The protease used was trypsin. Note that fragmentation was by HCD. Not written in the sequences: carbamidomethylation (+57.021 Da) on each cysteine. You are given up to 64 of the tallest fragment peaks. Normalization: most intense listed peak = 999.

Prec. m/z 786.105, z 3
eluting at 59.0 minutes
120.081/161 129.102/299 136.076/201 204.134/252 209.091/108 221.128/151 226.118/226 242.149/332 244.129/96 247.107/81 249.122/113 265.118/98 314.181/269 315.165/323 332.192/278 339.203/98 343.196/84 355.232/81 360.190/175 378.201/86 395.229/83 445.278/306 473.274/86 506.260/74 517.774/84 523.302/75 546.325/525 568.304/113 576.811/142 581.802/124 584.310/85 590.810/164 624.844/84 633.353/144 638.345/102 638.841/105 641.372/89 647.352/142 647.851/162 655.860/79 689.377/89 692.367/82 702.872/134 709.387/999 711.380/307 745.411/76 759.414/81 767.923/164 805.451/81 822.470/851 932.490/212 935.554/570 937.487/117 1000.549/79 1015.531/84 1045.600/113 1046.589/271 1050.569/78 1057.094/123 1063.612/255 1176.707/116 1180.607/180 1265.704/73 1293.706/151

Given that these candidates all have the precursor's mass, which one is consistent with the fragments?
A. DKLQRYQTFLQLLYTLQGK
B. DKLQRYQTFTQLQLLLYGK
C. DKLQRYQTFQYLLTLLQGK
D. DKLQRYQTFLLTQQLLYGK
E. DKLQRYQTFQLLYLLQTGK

Answer: A
Matches (b and y ions) = 20 for A, 9 for B, 11 for C, 12 for D and 14 for E.

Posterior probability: 99%
Explained peaks: 120.081 Imm-F, 129.102 y1-H2O, 136.076 Imm-Y, 204.134 y2, 221.128 int(TF-CO), 226.118 b2-H2O, 242.149 int(LQ), 244.129 b2, 247.107 int(YT-H2O), 249.122 int(TF), 265.118 int(YT), 314.181 y3-H2O, 315.165 y3-NH3, 332.192 y3, 339.203 b3-H2O, 343.196 int(TLQ), 355.232 int(LQL), 360.190 int(LYT-H2O), 378.201 int(LYT), 445.278 y4, 506.260 int(YTLQ), 523.302 y9-H2O++, 546.325 y5, 581.802 b9-H2O++, 590.810 b9++, 638.345 b10-H2O++, 638.841 b10-NH3++, 641.372 b5, 647.352 b10++, 647.851 b10++ 13C, 692.367 y6-NH3, 702.872 b11-NH3++, 709.387 y6, 711.380 b11++, 759.414 b12-NH3++, 767.923 b12++, 805.451 y7-NH3, 822.470 y7, 932.490 b7, 935.554 y8, 1000.549 y16++, 1015.531 b8-H2O, 1045.600 y9-H2O, 1046.589 y9-NH3, 1057.094 y17++, 1063.612 y9, 1176.707 y10, 1180.607 b9, 1265.704 a10, 1293.706 b10